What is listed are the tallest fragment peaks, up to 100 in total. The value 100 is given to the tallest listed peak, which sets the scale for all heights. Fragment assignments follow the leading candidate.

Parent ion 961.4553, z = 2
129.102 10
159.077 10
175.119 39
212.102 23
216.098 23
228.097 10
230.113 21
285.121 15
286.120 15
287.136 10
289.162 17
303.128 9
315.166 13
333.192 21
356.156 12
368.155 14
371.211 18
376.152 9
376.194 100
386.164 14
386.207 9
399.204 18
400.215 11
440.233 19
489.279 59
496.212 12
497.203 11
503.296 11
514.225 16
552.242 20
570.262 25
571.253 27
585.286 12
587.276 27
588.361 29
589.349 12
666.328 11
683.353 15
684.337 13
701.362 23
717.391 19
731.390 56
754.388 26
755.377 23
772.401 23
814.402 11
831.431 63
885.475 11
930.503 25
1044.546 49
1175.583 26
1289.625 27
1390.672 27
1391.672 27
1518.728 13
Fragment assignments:
b2 159.077
y1 175.119
internal TQ-H2O 212.102
internal TN 216.098
b3-H2O 228.097
internal TQ 230.113
b4-H2O 285.121
internal GTQ 287.136
y2 289.162
b4 303.128
internal ISN 315.166
y3 376.194
b5-H2O 386.164
y4 489.279
b6-H2O 514.225
y6 717.391
y7-NH3 814.402
y7 831.431
y8 930.503
y9 1044.546
y10 1175.583
y11 1289.625
y12 1390.672
y12 isotope 1391.672
y13 1518.728
First choice: TGSGTQTNMNVNEVISNR
ID confidence: 0.99
Modifications: none; Calculated mass: 1920.8960 Da; Precursor mass error: +0.0 ppm; Explained intensity: 55%; Backbone bonds with an ion: 14 of 17; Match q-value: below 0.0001; Protein match: Fumarate hydratase, mitochondrial (Fh, P97807); Position in protein: 140-157; Protein's organism: Mus musculus; Termini: one end was not made by the enzyme

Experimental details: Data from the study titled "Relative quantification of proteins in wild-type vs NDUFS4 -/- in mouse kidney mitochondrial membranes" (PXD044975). The origin of the sample is Mus musculus. Kidney mitochondrial membranes (20 µg) digested with trypsin in 0.5% deoxycholate for 48 h; deoxycholate removed by ethyl acetate extraction; nano C18 reverse-phase LC, 84 min gradient; Q Exactive Plus, HCD top-10 DDA, label-free. Protein cleavage by trypsin. Fragmentation = HCD.